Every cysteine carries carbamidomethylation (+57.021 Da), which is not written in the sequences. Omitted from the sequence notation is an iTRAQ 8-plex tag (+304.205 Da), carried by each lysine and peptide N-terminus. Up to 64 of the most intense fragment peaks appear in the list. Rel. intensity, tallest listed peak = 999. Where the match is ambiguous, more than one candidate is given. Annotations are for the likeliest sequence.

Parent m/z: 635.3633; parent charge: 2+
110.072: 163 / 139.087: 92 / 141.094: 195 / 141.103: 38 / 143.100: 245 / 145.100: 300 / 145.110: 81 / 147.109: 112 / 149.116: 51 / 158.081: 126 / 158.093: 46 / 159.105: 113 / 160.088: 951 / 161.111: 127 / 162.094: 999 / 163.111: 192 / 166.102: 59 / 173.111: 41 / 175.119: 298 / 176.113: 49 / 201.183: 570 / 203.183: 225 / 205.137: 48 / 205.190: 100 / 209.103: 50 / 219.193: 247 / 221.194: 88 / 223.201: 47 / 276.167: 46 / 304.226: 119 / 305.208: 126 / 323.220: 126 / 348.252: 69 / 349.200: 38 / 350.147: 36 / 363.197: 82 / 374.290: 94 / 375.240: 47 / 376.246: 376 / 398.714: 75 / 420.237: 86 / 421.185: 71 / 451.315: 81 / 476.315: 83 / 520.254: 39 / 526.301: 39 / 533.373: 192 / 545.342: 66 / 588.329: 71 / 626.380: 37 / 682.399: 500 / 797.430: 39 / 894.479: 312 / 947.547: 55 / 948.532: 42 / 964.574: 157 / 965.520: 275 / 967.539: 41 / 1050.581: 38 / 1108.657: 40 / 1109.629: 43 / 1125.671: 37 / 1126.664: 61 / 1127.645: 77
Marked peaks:
y1	175.119
y2	276.167
y3	375.240
y5	545.342
y6	682.399
y7	797.430
y8	894.479
b1	376.246
b3	588.329
b4^2	363.197
b5^2	398.714
y1-NH3	158.093
a1	348.252
int(PN[+0.9840]H)	350.147
int(PN[+0.9840]HA)	421.185
int(PN[+0.9840]HAV)	520.254
imm(H)	110.072
What it could be:
1. APN[+0.9840]HAVVTR (0.99)
PTMs: deamidation on N3; Elemental formula: C48[13C]7H92N17[15N]O16; Theoretical neutral mass: 1268.7144 Da; Precursor error: -1.8 ppm; Intensity explained: 25%; Cleavages seen: 8 of 8; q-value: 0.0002; Source protein: Serotransferrin (TF, P02787); Species: Homo sapiens; Measured neutral mass: 1268.712 Da; Residues whose order the peaks leave open: none

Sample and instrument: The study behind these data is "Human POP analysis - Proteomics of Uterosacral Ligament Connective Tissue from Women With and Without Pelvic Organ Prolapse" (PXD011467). Species: Homo sapiens. Experimental condition: material: uterosacral ligament connective tissue. The protein sample was treated with trypsin for digestion. The data come from Q Exactive.